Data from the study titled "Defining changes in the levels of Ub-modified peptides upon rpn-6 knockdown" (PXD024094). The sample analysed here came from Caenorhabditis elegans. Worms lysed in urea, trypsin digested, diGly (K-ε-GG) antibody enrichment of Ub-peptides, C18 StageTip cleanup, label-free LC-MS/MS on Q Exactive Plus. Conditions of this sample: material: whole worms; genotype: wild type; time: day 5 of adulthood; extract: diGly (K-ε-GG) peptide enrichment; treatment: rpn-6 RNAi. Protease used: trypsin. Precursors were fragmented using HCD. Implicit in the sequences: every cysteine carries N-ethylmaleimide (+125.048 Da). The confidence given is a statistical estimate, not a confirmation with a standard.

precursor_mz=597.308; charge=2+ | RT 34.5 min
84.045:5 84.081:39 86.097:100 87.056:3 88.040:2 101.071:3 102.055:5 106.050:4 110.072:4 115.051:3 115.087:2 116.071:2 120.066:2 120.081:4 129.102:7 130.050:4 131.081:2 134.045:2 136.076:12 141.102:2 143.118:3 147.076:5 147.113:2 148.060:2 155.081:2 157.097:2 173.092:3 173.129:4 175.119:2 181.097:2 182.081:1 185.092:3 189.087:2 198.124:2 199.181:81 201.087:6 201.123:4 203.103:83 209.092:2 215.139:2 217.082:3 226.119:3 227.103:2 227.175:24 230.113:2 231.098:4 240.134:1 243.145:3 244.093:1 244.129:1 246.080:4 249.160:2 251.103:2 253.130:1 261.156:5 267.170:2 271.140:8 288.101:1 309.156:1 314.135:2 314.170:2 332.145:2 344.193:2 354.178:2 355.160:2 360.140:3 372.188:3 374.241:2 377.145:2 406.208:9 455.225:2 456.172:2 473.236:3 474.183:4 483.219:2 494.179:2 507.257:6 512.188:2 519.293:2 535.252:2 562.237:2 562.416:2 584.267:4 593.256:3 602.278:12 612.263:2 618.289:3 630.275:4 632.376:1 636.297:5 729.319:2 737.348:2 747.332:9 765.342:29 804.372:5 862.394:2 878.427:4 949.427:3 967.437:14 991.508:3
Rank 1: IIYK[+114.0429]TEEPS [0.99]
Modifications: a diglycine remnant of ubiquitin on K4; Intensity explained: 62%; Backbone bonds with an ion: 6 of 8; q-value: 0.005; Source protein: LEM protein 2 (lem-2, Q9XTB5); Location: 259-267; Observed mass: 1192.601 Da
Peak labels: immonium L/I at 86.097, y2 at 203.103, a2 at 199.181, b2 at 227.175, y7 at 967.437, immonium Y at 136.076, internal K[+114.0429]TEE at 602.278, internal YK[+114.0429] at 406.208, internal YK[+114.0429]T at 507.257, immonium E at 102.055, y6 at 804.372, internal YK[+114.0429]TE at 636.297, immonium E-H2O at 84.045, y1 at 106.050, internal TE at 231.098, y2-H2O at 185.092, internal TEE at 360.140, b7 at 991.508, internal K[+114.0429]TE at 473.236, y7-H2O at 949.427, y3-H2O at 314.135, y5 at 562.237, internal EP-H2O at 209.092, internal K[+114.0429]T at 344.193, y1-H2O at 88.040, y3 at 332.145, internal EP at 227.103, internal IYK[+114.0429] at 519.293, internal K[+114.0429]TE-H2O at 455.225, b4 at 632.376